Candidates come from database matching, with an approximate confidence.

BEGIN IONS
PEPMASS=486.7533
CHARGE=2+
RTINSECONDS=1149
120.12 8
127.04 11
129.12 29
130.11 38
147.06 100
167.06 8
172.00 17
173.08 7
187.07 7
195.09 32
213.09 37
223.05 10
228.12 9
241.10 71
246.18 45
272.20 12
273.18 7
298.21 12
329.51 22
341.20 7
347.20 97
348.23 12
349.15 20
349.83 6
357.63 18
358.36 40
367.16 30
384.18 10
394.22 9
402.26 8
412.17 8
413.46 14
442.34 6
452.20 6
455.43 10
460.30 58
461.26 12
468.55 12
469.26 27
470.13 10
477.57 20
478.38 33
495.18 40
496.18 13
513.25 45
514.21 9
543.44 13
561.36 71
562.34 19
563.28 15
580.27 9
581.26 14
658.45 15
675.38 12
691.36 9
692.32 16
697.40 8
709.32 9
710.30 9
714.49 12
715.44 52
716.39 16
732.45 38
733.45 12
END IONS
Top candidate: [-17.0265]-QEGNTLTVK
Probability correct: 99%
Competing matches: nothing close
PTMs: cyclisation to pyroglutamate on the N-terminus | Chemical formula: C41H69N11O16 | Theoretical neutral mass: 971.4924 Da | Error: -0.3 ppm | Matched intensity: 54% | Protein: S-layer domain protein (Ccel_3397, B8I1Q0) | Neutral mass: 971.492 Da | Residues whose order the peaks leave open: Q1-E2
Matched peaks: y1 (147.06), y3 (347.20), b2 (241.10), y5 (561.36), y4 (460.30), y2 (246.18), b5 (513.25), b5-18 (495.18), y7 (732.45), a2 (213.09), y1-18 (129.12), y5 13C (562.34), b3 (298.21), y7 13C (733.45), y4 13C (461.26), y6 (675.38), b2-18 (223.05), a4 (384.18), b7-18 (709.32), y2-18 (228.12), b5 13C (514.21), b4-18 (394.22), b4 (412.17), y4-18 (442.34)

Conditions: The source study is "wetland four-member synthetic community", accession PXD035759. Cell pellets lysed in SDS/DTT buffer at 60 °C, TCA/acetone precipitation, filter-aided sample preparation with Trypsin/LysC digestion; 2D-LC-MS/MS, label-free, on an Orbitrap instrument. Experimental condition: organism: Ruminiclostridium cellulolyticum + Desulfovibrio vulgaris + Methanospirillum hungatei + Methanosaeta concilii; strain: H10 + Hildenborough + JF-1 + GP6; material: cells (quad-culture cell pellet); medium: modified VM medium with 10 g/L cellulose. Protease for the digest: trypsin. Acquisition details: instrument LTQ Orbitrap Elite, fragmentation HCD. Expect fragment mass errors of up to 0.5 m/z.